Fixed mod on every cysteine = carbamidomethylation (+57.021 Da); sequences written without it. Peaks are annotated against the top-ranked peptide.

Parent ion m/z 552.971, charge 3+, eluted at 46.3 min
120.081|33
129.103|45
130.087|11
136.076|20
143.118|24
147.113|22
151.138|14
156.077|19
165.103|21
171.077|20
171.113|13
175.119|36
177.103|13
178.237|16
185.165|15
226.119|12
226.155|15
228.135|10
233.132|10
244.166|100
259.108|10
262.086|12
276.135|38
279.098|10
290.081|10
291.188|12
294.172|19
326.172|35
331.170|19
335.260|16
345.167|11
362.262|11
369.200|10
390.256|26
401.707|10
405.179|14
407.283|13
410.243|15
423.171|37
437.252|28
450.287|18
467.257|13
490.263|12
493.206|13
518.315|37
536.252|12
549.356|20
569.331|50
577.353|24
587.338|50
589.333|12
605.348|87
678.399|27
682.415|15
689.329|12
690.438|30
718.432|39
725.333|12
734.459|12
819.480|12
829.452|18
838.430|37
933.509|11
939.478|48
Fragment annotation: y1 +K(+4.03) at 151.138, y3 +AL at 335.260, y4 +D at 450.287, y5 +V at 549.356, y6 +E at 678.399, y7 +C at 838.430, y8 +T at 939.478, b2 +R(+6.02)Q at 291.188, b3 +V at 390.256, b4 +Q at 518.315, b5 +S at 605.348, b6 +L at 718.432, b7 +T at 819.480, b7^2+ at 410.243, b8^2+ +C at 490.263, b5-H2O at 587.338, b5-H2O^2+ at 294.172, a3 at 362.262, a5 at 577.353, a6 at 690.438
Sequences that fit:
1. R(+6.02)QVQSLTCEVDALK(+4.03) - 99%
Elemental formula: C62[13C]6H115[2H]4N21O24S; Explained intensity: 38%; Protein match: Vimentin (VIM, P08670); Location: 321-334; Order taken from the database: R1-Q2, A12-L13

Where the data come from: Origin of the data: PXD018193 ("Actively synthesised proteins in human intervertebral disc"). organism=Homo sapiens. Protein digestion was performed with trypsin. How were the spectra acquired? On Orbitrap Fusion Lumos, using HCD.